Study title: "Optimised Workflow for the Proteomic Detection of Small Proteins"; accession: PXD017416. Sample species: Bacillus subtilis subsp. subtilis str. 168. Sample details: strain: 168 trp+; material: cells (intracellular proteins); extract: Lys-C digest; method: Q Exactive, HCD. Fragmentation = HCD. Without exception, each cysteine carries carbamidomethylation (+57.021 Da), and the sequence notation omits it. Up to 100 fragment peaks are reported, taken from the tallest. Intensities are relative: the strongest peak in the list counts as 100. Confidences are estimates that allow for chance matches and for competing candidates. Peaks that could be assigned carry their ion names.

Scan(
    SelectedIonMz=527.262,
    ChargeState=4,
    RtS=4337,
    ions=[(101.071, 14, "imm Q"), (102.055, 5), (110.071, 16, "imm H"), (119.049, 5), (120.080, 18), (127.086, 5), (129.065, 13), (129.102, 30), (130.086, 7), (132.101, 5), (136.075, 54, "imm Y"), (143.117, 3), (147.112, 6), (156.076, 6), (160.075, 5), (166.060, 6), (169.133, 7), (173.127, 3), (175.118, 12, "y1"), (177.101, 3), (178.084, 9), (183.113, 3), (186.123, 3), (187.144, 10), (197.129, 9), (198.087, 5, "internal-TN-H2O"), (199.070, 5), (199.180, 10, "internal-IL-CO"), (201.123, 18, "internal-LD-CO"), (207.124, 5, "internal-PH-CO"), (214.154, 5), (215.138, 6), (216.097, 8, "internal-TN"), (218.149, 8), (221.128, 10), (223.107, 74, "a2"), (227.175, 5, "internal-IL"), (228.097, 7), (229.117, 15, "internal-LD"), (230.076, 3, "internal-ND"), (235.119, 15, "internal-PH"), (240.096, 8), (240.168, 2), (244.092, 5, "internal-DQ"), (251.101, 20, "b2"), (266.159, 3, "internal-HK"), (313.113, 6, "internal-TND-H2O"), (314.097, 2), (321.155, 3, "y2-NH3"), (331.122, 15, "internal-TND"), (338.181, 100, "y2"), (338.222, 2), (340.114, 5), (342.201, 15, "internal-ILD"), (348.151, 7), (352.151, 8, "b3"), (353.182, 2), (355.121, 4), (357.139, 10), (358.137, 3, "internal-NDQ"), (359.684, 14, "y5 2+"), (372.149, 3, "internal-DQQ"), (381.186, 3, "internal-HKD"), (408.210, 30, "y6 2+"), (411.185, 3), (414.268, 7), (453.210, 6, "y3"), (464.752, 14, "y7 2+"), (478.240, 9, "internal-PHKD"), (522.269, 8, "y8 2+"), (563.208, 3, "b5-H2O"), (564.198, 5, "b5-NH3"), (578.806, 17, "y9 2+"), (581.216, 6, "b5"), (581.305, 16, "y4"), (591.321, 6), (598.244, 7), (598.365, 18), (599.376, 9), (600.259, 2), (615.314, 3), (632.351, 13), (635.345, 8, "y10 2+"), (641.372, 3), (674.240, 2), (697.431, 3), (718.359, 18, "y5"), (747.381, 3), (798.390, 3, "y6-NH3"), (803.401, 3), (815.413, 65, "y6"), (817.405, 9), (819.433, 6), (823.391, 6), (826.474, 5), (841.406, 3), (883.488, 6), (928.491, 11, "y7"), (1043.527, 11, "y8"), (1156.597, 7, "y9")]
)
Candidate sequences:
  SYTNDQQILDLPHKDYR, 99%
Modifications: none
Chemical formula: C92H140N26O31
Source protein: Glyceraldehyde-3-phosphate dehydrogenase 1 (gapA, P09124)
Protein's organism: Bacillus subtilis
Neutral mass: 2105.019 Da
Residues the ladder does not order: S1-Y2, N4-D5